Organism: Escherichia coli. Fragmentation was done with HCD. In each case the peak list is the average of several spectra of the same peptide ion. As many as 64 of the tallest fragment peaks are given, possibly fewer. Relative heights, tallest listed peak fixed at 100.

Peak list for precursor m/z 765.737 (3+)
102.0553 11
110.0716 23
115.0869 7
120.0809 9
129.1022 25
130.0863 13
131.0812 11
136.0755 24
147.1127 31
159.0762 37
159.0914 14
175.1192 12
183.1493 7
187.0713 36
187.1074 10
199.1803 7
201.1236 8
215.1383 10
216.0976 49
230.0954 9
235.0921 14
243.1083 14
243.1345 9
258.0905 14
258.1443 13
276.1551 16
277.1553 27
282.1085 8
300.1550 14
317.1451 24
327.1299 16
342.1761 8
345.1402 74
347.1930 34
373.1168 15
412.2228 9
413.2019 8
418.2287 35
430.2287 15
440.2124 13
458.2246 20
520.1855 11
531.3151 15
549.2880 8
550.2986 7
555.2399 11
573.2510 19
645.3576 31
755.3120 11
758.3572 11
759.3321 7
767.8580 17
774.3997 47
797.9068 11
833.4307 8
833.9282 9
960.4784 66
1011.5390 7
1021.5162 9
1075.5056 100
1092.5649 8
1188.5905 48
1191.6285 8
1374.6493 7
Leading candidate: LITGHLKTGGELDWENLAAEK (almost certain, 99%)
PTMs: none
Formula: C102H163N27O33
Intensity explained: 64%
Bonds covered: 11 of 20
Taxon: Escherichia coli
Residues the ladder does not order: L1-G9, G10-E11
Annotation:
y9: 1075.51
internal TGGE: 345.14
y8: 960.48
internal TGG: 216.10
y10: 1188.59
y7: 774.40
internal TG: 159.08
internal GE: 187.07
y4: 418.23
y3: 347.19
y1: 147.11
y6: 645.36
y1-H2O: 129.10
H immonium: 110.07
y2: 276.16
y5: 531.32
W immonium: 159.09
internal GEL: 300.16
y2-H2O: 258.14
y1-NH3: 130.09
y14-NH3++: 758.36
E immonium: 102.06
internal TG-CO: 131.08
internal IT: 215.14
internal EL: 243.13
y12: 1374.65
a2: 199.18